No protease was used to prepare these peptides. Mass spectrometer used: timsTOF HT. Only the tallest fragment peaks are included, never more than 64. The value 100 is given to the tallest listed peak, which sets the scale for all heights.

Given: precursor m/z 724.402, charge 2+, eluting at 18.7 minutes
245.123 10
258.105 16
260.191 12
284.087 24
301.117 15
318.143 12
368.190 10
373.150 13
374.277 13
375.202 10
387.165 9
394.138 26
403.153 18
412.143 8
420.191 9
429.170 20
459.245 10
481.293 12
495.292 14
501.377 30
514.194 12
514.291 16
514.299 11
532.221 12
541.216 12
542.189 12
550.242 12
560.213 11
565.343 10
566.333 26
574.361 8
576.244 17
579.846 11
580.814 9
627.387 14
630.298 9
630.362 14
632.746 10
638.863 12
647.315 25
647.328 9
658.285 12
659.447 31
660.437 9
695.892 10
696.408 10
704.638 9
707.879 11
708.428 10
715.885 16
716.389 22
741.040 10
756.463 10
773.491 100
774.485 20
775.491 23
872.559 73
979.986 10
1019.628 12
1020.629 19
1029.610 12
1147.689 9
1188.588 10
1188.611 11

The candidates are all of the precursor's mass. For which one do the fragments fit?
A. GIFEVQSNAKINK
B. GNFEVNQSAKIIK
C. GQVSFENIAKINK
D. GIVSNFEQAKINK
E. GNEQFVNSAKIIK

E fits best. Matched b and y fragment ions: 1 for A, 6 for B, 1 for C, 1 for D and 12 for E.

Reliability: confident, 99%
Fragment annotation:
m/z 284.087: b3-NH3
m/z 301.117: b3
m/z 375.202: internal QFV
m/z 412.143: b4-NH3
m/z 429.170: b4
m/z 501.377: y4
m/z 565.343: y10-H2O++
m/z 576.244: b5
m/z 630.362: y11-NH3++
m/z 638.863: y11++
m/z 658.285: b6-NH3
m/z 659.447: y6
m/z 695.892: y12++
m/z 715.885: p-NH3++
m/z 716.389: p-NH3++ M+1
m/z 756.463: y7-NH3
m/z 773.491: y7
m/z 872.559: y8
m/z 1019.628: y9
m/z 1147.689: y10
m/z 1188.611: b11